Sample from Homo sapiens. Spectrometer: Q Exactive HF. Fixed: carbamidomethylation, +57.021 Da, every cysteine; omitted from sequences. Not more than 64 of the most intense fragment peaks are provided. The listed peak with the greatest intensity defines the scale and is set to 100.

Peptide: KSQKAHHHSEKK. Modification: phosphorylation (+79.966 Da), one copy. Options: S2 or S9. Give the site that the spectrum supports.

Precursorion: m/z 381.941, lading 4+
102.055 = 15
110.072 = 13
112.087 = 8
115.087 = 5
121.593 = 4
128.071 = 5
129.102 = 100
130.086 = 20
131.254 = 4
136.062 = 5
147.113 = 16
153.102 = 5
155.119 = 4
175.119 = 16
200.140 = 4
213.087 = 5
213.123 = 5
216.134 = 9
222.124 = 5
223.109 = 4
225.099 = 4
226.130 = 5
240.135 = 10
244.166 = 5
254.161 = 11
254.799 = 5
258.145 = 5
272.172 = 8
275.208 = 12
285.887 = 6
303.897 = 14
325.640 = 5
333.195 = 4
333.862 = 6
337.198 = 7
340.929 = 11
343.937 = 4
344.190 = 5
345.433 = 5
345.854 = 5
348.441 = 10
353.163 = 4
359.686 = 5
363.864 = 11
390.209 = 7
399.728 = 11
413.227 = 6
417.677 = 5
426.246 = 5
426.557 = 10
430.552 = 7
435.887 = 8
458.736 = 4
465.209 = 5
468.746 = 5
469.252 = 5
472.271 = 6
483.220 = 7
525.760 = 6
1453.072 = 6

Modified at S9: KSQKAHHHS[Phospho]EKK. What is seen for b2 at 216.134, b5++ at 272.172 and b3 at 344.190 fits S9 and does not fit S2.

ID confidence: 98%
Fragment ions: {"imm E": 102.055, "imm H": 110.072, "y1-H2O": 129.102, "y1-NH3": 130.086, "y1": 147.113, "b2": 216.134, "b5++": 272.172, "y2": 275.208, "internal KAH": 337.198, "b3": 344.190, "b8-H2O++": 468.746, "b8-NH3++": 469.252, "internal AHHH": 483.220}